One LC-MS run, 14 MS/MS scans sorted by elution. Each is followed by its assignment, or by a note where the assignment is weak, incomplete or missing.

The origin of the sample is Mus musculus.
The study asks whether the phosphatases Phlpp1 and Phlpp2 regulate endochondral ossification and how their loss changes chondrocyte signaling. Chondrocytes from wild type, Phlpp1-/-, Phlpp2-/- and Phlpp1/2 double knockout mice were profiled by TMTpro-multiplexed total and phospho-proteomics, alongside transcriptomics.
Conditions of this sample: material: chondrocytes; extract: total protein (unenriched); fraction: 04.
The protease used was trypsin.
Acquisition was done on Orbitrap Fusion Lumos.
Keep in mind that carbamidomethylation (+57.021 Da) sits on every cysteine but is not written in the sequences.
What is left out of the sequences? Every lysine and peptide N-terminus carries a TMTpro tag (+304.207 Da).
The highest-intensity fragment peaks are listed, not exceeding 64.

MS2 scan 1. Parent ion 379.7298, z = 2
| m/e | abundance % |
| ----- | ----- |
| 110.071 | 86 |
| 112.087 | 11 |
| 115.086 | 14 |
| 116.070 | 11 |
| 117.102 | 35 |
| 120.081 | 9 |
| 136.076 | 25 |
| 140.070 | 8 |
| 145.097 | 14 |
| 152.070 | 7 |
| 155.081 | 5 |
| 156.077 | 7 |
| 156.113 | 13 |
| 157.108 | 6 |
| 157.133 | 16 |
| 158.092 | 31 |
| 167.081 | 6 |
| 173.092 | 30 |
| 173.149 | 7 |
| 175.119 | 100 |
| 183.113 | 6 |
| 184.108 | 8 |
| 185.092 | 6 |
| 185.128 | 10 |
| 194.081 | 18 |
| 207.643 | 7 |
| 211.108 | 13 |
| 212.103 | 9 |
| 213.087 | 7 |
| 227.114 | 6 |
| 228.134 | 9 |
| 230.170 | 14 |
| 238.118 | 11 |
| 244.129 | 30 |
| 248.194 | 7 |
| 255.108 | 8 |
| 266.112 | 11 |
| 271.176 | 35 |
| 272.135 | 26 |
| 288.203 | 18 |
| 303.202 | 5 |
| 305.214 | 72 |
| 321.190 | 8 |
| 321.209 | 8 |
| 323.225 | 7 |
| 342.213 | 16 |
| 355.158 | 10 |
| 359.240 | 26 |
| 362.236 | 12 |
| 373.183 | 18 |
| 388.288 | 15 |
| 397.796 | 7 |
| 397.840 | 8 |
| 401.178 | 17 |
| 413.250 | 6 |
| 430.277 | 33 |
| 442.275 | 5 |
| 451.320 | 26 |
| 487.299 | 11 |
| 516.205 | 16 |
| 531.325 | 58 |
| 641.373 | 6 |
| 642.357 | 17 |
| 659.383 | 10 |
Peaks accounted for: -
Proposed sequence: unassigned

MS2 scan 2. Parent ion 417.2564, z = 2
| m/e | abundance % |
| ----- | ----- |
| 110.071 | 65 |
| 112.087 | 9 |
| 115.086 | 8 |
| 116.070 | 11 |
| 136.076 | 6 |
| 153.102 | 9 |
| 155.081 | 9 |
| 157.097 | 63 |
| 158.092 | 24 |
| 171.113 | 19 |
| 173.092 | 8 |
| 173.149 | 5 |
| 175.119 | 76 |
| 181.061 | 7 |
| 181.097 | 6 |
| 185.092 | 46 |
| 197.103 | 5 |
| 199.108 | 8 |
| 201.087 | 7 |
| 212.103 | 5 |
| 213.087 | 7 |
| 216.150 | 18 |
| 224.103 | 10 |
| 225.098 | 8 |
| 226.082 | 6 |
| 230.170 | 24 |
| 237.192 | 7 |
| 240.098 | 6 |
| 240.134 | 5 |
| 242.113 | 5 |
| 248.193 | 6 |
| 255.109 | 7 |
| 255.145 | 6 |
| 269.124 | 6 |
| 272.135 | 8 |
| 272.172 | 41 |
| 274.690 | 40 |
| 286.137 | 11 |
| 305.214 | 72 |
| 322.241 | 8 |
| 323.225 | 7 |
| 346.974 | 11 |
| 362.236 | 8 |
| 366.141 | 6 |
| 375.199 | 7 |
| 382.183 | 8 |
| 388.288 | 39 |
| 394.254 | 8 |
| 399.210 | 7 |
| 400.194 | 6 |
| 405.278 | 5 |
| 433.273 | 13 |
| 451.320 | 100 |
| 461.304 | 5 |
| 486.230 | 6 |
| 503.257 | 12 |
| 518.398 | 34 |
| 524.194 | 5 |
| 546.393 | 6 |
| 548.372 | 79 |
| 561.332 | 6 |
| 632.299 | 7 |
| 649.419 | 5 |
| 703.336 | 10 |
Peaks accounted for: -
Proposed sequence: no peptide assigned

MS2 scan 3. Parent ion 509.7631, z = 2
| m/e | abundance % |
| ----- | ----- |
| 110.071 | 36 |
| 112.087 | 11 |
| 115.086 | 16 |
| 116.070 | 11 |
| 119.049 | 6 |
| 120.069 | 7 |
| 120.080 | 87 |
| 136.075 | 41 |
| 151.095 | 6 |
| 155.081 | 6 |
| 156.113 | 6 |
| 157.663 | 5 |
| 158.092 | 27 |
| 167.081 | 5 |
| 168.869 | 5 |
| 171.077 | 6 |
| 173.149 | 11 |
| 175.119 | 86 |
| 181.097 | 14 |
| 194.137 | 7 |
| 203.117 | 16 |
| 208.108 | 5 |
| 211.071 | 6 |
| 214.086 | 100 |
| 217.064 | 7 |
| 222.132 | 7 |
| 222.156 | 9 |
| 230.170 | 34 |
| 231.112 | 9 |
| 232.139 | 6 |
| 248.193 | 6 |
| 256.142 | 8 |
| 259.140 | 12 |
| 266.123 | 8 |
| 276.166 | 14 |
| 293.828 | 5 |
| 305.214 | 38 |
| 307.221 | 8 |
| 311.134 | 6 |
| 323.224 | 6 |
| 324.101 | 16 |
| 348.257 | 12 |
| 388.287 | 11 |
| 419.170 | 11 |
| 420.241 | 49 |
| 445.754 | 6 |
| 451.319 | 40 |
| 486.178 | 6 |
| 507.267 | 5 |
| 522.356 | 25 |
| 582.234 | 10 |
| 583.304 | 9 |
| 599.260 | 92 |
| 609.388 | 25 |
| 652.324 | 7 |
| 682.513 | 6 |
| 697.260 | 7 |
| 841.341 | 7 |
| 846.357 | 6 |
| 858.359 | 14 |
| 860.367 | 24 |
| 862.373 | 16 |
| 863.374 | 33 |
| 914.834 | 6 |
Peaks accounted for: -
Proposed sequence: not identified

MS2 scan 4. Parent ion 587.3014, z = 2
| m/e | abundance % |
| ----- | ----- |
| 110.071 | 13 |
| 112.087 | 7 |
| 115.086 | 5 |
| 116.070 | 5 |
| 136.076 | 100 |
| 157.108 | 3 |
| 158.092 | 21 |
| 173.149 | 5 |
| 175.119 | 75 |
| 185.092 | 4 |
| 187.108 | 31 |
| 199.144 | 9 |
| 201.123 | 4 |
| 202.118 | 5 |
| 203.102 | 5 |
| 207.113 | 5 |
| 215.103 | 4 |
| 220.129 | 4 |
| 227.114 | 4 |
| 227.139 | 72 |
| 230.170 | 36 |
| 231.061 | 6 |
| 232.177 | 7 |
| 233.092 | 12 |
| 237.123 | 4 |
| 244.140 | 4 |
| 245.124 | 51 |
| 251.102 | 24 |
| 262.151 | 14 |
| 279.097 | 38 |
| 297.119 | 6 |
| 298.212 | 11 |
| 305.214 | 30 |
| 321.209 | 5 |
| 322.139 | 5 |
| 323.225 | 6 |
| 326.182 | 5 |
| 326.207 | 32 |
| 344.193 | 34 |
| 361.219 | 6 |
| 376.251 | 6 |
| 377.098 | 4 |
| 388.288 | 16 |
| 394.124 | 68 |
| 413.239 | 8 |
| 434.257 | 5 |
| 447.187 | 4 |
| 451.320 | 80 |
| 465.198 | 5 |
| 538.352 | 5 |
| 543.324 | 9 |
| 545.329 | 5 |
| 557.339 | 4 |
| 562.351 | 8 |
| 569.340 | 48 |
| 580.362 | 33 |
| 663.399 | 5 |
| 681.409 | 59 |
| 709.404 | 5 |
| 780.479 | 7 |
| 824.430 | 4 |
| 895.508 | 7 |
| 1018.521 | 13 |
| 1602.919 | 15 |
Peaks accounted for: -
Proposed sequence: not identified

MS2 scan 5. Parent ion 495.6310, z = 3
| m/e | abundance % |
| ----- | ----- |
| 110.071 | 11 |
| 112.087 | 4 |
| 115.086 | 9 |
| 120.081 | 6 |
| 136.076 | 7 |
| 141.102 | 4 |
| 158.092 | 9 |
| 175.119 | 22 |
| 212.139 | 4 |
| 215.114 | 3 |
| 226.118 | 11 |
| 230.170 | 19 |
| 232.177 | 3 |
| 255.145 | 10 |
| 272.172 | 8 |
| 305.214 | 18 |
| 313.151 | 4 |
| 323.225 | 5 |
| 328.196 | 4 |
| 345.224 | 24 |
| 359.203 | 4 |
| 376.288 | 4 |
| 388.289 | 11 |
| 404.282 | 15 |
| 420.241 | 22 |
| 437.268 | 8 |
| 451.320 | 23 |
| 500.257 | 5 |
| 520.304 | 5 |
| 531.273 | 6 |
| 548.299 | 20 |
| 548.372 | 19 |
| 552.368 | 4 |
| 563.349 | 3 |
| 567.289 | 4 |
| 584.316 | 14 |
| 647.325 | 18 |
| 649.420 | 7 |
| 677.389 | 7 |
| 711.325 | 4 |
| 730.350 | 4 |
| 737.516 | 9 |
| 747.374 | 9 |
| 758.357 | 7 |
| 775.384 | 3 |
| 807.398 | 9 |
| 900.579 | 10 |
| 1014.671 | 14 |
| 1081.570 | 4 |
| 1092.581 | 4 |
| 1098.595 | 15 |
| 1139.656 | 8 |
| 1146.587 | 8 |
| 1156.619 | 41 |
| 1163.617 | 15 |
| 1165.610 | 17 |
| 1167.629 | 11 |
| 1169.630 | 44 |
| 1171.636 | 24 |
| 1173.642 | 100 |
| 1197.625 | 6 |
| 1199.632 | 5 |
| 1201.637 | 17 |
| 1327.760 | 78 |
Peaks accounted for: -
Proposed sequence: no peptide assigned

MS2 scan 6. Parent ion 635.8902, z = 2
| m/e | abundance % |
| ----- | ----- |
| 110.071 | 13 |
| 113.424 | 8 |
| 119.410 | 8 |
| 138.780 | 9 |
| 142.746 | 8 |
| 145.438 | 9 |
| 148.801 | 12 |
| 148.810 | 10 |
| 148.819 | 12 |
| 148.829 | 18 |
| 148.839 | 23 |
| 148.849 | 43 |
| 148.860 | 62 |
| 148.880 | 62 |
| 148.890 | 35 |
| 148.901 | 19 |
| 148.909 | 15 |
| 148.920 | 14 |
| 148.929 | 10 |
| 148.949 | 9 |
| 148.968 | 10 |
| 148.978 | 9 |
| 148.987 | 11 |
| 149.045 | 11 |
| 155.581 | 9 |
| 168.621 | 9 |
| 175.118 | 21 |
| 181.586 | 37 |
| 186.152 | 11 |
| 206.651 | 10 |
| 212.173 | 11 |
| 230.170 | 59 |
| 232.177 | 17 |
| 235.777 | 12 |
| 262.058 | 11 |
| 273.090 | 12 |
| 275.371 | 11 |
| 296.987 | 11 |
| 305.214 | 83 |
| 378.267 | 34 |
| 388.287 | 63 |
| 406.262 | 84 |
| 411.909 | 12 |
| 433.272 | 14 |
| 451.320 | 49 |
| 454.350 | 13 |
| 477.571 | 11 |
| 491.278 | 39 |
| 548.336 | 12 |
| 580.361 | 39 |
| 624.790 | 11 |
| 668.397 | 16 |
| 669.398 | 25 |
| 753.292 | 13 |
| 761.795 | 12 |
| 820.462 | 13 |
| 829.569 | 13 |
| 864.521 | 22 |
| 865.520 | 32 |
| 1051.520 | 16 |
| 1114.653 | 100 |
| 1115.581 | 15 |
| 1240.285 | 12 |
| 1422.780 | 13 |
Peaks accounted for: -
Proposed sequence: none found

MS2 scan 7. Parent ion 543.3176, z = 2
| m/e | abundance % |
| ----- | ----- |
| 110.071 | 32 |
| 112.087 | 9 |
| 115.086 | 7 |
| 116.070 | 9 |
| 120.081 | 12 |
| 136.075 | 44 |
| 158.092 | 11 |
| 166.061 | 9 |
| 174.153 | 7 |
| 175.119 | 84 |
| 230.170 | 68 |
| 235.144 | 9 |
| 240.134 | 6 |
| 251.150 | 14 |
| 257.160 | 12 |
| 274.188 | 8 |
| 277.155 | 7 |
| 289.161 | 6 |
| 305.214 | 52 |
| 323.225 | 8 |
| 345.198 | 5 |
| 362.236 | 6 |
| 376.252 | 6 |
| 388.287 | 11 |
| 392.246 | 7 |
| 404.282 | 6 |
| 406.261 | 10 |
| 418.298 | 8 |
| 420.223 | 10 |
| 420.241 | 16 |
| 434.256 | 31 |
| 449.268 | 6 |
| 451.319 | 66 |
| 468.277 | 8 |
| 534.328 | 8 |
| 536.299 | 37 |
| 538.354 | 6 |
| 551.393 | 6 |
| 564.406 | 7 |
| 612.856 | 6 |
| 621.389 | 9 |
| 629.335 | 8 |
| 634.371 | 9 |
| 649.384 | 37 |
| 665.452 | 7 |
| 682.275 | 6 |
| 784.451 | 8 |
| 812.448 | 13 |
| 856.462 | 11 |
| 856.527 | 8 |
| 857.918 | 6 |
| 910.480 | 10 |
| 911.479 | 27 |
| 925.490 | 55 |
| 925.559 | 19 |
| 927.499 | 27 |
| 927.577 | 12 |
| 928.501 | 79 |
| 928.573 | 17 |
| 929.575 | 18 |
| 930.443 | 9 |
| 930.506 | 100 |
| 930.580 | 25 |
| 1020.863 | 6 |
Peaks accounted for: 175.12 y1, 305.21 intact tag, 136.08 Imm-Y, 649.38 b4, 536.30 b3, 812.45 b5, 257.16 y2-17, 158.09 y1-17, 420.22 y3-17, 621.39 a4, 112.09 Imm-R-17, 784.45 a5, 274.19 y2, 392.25 b1, 449.27 b2
Proposed sequence: SGSLYVR - 80%

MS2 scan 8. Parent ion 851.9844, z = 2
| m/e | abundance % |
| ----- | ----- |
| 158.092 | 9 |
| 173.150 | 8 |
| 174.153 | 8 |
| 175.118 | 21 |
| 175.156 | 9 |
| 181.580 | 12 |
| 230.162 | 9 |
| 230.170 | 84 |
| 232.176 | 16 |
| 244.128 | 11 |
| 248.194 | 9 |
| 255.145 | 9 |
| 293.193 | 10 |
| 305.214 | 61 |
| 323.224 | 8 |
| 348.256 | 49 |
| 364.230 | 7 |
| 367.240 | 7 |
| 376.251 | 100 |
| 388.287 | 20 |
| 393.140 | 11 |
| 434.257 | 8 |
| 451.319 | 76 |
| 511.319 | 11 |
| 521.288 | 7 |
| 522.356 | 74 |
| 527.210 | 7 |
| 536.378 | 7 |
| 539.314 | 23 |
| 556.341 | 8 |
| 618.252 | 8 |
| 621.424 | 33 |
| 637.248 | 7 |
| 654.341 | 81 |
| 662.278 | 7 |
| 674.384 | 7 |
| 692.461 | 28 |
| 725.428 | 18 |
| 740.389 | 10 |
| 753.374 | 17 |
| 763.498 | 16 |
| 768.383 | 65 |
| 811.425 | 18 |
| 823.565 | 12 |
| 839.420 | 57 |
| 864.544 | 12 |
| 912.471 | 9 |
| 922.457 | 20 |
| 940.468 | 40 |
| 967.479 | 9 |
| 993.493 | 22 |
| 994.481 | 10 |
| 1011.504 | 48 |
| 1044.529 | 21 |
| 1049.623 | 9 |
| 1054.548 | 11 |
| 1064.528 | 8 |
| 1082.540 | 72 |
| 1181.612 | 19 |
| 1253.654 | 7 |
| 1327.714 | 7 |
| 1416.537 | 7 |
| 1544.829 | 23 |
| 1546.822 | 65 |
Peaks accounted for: -
Proposed sequence: unidentified

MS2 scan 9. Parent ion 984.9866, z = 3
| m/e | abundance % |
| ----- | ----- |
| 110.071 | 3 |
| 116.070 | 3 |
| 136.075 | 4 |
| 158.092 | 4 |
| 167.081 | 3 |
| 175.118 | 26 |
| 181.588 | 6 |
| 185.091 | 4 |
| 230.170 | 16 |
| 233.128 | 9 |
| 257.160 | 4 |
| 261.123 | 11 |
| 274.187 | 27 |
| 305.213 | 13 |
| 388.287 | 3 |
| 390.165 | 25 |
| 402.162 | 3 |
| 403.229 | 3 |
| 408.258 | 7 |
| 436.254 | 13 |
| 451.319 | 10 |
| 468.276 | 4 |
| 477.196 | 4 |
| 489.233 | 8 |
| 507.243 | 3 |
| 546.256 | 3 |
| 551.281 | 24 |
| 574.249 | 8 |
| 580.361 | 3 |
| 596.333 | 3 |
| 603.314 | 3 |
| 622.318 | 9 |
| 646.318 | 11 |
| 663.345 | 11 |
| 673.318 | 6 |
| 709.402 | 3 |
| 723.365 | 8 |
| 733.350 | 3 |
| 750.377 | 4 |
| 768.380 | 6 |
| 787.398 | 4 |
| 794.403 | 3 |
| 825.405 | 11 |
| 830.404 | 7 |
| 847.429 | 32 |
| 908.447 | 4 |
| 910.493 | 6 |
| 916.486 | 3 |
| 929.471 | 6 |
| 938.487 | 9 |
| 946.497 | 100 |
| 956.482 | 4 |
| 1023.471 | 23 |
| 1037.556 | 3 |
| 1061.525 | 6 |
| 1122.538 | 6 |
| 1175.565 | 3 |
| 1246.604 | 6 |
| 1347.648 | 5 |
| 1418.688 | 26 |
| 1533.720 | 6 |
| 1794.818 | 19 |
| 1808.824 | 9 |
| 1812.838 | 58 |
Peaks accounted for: -
Proposed sequence: no confident match

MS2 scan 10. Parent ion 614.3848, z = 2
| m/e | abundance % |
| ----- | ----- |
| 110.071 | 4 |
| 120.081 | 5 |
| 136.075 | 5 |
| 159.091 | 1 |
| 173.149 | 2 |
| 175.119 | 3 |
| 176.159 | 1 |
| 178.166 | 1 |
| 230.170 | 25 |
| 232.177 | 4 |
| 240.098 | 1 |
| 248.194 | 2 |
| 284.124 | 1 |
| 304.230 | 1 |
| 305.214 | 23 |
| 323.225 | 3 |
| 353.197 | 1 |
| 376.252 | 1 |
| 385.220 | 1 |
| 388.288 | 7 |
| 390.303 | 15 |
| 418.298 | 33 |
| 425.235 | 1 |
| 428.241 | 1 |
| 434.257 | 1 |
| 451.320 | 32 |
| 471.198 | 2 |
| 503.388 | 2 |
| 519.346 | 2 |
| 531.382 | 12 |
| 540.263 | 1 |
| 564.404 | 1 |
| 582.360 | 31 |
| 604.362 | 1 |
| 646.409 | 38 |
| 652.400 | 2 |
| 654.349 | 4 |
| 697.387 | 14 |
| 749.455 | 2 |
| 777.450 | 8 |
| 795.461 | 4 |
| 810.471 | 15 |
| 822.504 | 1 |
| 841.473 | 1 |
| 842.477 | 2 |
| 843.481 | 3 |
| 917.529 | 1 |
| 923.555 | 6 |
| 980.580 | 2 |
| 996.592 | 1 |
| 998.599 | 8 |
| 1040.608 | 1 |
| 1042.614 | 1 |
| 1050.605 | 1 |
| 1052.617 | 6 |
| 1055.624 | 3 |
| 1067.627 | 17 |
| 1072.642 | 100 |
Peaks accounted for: -
Proposed sequence: not identified

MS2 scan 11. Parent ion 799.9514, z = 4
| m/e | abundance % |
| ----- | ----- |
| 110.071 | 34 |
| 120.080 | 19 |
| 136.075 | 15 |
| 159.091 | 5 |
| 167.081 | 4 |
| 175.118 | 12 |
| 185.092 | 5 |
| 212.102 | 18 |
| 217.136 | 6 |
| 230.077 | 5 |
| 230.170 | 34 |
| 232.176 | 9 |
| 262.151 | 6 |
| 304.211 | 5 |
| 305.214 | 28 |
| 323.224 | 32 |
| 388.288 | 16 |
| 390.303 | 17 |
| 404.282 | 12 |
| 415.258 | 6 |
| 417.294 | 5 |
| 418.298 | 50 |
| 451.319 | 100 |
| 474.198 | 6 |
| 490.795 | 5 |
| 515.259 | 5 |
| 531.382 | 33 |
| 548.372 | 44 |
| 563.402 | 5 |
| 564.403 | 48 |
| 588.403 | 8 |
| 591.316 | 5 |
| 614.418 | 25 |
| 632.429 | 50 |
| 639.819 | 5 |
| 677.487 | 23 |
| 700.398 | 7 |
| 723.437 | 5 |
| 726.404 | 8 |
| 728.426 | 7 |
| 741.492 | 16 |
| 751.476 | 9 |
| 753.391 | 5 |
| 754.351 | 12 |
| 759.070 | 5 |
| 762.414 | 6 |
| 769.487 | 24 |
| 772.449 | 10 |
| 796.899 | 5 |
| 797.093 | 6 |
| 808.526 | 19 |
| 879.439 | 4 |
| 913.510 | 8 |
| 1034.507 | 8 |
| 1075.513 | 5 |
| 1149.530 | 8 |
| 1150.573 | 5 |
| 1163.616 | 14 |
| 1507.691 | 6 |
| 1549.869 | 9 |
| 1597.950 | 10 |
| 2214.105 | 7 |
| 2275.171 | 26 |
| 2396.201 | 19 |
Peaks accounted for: -
Proposed sequence: no peptide assigned

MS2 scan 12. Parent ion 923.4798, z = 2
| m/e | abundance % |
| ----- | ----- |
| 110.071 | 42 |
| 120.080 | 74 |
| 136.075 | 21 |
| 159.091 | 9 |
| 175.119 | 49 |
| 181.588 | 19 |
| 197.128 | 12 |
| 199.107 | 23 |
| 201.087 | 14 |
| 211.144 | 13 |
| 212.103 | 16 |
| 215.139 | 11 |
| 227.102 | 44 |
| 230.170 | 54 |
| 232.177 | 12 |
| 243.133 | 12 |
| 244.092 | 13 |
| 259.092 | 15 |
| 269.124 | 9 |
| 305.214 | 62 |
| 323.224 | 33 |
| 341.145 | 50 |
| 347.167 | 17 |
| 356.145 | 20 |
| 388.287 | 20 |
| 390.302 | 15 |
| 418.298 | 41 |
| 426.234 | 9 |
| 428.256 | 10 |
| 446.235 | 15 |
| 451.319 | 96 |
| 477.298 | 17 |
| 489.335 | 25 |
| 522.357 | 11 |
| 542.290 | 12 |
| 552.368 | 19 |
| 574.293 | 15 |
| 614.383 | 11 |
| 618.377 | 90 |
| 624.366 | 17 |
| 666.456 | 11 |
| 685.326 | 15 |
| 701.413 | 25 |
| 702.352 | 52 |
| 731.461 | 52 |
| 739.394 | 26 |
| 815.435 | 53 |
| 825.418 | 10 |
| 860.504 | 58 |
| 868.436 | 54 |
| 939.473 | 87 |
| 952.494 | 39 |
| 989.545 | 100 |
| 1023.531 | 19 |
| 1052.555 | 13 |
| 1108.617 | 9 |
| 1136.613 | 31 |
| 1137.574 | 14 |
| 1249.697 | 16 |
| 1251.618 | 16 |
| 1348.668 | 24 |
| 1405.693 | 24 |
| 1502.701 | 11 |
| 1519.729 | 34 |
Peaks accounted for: -
Proposed sequence: none found

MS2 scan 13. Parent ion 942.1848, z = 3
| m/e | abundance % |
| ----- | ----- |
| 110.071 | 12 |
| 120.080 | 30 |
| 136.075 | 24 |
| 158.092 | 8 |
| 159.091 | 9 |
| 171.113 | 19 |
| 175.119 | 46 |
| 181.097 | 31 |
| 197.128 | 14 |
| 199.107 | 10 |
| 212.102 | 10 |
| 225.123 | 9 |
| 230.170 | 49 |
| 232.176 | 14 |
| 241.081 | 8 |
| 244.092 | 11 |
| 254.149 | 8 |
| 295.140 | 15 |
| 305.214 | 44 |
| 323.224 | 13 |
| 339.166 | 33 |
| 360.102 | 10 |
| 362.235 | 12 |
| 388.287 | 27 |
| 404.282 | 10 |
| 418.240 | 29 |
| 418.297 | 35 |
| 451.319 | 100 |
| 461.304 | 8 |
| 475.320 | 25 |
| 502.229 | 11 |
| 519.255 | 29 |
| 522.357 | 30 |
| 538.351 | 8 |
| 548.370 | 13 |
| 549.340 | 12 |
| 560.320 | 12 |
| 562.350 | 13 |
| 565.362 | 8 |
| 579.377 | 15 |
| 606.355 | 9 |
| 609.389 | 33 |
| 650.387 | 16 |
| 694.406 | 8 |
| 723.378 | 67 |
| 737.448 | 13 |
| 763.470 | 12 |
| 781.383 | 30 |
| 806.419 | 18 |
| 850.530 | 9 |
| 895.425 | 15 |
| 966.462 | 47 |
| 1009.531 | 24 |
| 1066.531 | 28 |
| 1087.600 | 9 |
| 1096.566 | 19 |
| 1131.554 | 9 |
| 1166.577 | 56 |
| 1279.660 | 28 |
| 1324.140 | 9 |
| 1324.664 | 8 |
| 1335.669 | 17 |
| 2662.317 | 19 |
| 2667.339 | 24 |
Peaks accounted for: -
Proposed sequence: not identified

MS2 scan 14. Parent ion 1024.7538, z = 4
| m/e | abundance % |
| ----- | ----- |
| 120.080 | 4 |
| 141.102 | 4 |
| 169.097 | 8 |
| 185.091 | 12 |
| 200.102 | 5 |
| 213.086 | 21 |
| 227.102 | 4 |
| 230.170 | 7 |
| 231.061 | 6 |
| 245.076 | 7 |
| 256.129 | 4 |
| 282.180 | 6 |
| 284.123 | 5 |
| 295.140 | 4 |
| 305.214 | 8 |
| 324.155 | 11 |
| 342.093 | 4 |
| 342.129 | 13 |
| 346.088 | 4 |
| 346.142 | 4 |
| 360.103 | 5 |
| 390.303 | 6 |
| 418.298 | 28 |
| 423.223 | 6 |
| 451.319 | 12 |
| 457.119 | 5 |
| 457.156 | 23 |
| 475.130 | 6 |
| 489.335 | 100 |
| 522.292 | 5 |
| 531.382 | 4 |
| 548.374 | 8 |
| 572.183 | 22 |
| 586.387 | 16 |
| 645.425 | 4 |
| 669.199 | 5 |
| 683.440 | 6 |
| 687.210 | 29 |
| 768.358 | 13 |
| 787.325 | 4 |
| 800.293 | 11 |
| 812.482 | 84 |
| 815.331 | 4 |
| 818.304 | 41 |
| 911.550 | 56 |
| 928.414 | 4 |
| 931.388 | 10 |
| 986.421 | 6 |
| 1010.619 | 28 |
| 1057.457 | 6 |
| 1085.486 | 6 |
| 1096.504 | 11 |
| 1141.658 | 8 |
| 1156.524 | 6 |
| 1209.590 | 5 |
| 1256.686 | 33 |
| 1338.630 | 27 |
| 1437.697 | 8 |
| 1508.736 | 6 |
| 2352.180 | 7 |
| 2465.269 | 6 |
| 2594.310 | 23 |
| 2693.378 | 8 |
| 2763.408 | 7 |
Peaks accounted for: -
Proposed sequence: unidentified